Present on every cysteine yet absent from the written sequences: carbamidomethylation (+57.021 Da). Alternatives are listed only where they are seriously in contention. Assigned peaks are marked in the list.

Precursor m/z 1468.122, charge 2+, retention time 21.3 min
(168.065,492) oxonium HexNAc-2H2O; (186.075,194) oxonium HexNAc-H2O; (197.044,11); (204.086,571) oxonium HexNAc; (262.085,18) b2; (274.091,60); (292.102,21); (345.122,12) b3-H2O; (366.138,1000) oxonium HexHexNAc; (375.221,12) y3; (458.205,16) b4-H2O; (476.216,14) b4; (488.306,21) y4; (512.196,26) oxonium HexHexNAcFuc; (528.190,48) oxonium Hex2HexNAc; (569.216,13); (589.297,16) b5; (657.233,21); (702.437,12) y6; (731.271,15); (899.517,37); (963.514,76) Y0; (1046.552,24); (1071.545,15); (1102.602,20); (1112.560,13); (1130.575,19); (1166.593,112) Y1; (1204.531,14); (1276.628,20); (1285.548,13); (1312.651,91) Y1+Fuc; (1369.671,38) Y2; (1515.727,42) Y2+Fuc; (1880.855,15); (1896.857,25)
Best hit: NM(ox)TLLVEK, glycosylated (about 1972 Da of glycan, composition uncertain)
Conf.: very likely

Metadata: Cleavage enzyme: trypsin. How were the ions fragmented? By HCD.